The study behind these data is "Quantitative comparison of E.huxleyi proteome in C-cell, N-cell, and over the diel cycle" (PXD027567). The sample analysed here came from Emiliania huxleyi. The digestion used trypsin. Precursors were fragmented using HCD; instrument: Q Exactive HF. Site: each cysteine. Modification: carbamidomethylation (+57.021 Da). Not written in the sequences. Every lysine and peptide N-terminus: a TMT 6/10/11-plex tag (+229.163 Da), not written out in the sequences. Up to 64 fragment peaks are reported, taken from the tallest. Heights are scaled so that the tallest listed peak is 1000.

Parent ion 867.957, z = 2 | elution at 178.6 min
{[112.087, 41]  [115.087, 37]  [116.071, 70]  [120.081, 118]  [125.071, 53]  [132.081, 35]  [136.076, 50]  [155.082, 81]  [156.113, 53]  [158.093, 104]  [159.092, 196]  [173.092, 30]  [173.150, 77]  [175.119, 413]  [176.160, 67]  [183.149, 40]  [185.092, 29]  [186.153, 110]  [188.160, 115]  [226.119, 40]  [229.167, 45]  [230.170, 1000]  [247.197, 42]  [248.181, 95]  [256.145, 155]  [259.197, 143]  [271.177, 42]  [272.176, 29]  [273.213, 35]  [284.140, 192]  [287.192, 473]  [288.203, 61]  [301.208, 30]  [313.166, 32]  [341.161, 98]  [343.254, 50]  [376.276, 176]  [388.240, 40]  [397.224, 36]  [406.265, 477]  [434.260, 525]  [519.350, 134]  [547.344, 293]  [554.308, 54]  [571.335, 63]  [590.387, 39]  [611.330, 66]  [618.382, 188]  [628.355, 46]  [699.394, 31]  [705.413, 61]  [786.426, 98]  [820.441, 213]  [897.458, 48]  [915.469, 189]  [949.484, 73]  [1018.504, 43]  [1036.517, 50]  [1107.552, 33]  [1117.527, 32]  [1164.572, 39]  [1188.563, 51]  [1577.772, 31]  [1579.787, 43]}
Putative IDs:
1) GFLASDESAGPWLR (99%)
Modifications: only the fixed ones
Calculated mass: 1733.8940 Da
Precursor neutral mass: 1733.899 Da
Residues the ladder does not order: P11-W12
Identified fragments:
{[112.087, 41] [Imm-R-NH3]  [115.087, 37] [n/a]  [116.071, 70] [n/a]  [120.081, 118] [Imm-F]  [125.071, 53] [n/a]  [132.081, 35] [n/a]  [136.076, 50] [n/a]  [155.082, 81] [int(GP)]  [156.113, 53] [n/a]  [158.093, 104] [y1-NH3]  [159.092, 196] [Imm-W]  [173.092, 30] [n/a]  [173.150, 77] [n/a]  [175.119, 413] [y1]  [176.160, 67] [n/a]  [183.149, 40] [n/a]  [185.092, 29] [n/a]  [186.153, 110] [n/a]  [188.160, 115] [n/a]  [226.119, 40] [int(AGP)]  [229.167, 45] [n/a]  [230.170, 1000] [cleaved tag]  [247.197, 42] [n/a]  [248.181, 95] [n/a]  [256.145, 155] [int(PW-CO)]  [259.197, 143] [a1]  [271.177, 42] [y2-NH3]  [272.176, 29] [n/a]  [273.213, 35] [n/a]  [284.140, 192] [int(PW)]  [287.192, 473] [b1]  [288.203, 61] [y2]  [301.208, 30] [n/a]  [313.166, 32] [n/a]  [341.161, 98] [int(GPW)]  [343.254, 50] [n/a]  [376.276, 176] [n/a]  [388.240, 40] [n/a]  [397.224, 36] [int(PWL)]  [406.265, 477] [a2]  [434.260, 525] [b2]  [519.350, 134] [a3]  [547.344, 293] [b3]  [554.308, 54] [y4-NH3]  [571.335, 63] [y4]  [590.387, 39] [a4]  [611.330, 66] [y5-NH3]  [618.382, 188] [b4]  [628.355, 46] [y5]  [699.394, 31] [y6]  [705.413, 61] [b5]  [786.426, 98] [y7]  [820.441, 213] [b6]  [897.458, 48] [y8-H2O]  [915.469, 189] [y8]  [949.484, 73] [b7]  [1018.504, 43] [b8-H2O]  [1036.517, 50] [b8]  [1107.552, 33] [b9]  [1117.527, 32] [y10]  [1164.572, 39] [b10]  [1188.563, 51] [y11]  [1577.772, 31] [n/a]  [1579.787, 43] [n/a]}